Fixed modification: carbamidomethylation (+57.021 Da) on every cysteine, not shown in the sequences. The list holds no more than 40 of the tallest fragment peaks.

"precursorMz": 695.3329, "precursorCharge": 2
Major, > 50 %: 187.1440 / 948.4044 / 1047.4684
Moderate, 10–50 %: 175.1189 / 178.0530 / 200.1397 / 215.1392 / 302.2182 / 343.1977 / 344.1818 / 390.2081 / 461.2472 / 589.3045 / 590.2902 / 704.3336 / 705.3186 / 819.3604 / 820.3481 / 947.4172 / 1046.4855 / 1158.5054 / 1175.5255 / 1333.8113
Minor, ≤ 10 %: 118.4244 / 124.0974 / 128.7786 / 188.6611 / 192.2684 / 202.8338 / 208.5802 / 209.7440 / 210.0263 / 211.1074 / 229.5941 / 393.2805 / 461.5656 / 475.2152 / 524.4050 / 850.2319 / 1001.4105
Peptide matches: {"TLQVQ[Deamidated]NDQ[Deamidated]ASQR": 0.50, "TLQVQ[Deamidated]N[Deamidated]DQASQR": 0.25, "TLQVQN[Deamidated]DQ[Deamidated]ASQR": 0.20}
The fragments leave the site open.
Measured neutral mass: 1388.651 Da
Peak assignments, taking the likeliest candidate: a2 187.14 | y9 1047.47 | y8 948.40 | b2 215.14 | y10 1175.53 | y4 461.25 | y7 819.36 | b3 343.20 | y10-NH3 1158.51 | y6 705.32 | y5 590.29 | y1 175.12 | y3 390.21

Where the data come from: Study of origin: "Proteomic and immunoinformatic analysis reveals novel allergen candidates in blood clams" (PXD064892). Proteins were proteolysed with trypsin. MS/MS acquired on Orbitrap Exploris 240.